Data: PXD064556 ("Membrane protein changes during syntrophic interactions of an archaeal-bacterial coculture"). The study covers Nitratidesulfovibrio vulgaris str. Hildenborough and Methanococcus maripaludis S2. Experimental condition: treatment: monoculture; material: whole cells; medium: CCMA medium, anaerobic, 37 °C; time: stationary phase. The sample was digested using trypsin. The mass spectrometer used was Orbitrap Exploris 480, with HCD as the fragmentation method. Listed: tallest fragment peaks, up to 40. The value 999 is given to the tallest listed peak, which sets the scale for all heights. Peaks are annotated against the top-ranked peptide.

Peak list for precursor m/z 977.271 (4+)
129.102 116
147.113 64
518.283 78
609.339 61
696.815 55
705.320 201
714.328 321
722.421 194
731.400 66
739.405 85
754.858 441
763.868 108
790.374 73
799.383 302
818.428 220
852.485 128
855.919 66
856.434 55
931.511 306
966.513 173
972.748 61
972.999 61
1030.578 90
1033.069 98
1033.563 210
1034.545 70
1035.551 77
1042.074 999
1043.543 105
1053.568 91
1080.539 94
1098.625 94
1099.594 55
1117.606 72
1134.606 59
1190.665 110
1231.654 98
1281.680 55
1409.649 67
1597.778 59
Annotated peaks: y1 +K 147.11; y4 +EEI 518.28; y6 +NV 731.40; y7 +S 818.43; y8 +L 931.51; y9 +V 1030.58; y10 +S 1117.61; y11 +N 1231.65; y19^2 1042.07; y20^2 +I 1098.63; y22^2 +AL 1190.67; b6 609.34; b7 +I 722.42; b10 +DEN 1080.54; b13^2 +MDT 714.33; b14^2 +V 763.87; b15 +A 1597.78; b15^2 799.38; b16^2 +L 855.92; b24^2 1281.68; y1-18 129.10; y10-18 1099.59; y19-18^2 1033.07; y19-17^2 1033.56; b13-18 1409.65; b13-18^2 705.32; b14-18^2 754.86; b15-18^2 790.37; precursor-18^4 972.75; precursor-17^4 973.00
Peptide call: HGTISLIDENMDTVALIPPSKSELLNSVLSNVEEIK [good]
Molecular formula: C170H285N43O59S
Theoretical neutral mass: 3905.0343 Da
Share of listed intensity explained: 84%
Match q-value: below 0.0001
Measured neutral mass: 3905.055 Da